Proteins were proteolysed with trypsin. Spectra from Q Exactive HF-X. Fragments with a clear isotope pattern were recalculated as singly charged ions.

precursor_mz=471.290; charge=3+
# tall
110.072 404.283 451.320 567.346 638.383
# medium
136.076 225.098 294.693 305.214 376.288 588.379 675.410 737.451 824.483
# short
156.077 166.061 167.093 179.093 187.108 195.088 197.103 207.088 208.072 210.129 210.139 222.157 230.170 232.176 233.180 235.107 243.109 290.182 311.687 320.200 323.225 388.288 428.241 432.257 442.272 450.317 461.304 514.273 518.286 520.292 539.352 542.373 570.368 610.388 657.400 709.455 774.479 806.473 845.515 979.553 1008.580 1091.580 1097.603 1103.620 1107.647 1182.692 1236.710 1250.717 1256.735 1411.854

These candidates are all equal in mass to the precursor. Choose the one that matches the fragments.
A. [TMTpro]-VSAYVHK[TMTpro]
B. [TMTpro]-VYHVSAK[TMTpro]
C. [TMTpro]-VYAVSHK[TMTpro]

(C)

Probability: 0.99
Explained peaks: y1 at 451.320 | y2 at 588.379 | y2^2 at 294.693 | y3 at 675.410 | y4 at 774.479 | y5 at 845.515 | y6 at 1008.580 | b1 at 404.283 | b2 at 567.346 | b3 at 638.383 | b4 at 737.451 | b5 at 824.483 | y2-H2O at 570.368 | y3-H2O at 657.400 | b5-H2O at 806.473 | a1 at 376.288 | a2 at 539.352 | a3 at 610.388 | a4 at 709.455 | parent at 1411.854 | int. VS at 187.108 | int. SH-CO at 197.103 | int. SH-H2O at 207.088 | int. SH at 225.098 | int. YA at 235.107 | imm(H) at 110.072 | imm(Y) at 136.076 | tag ion at 305.214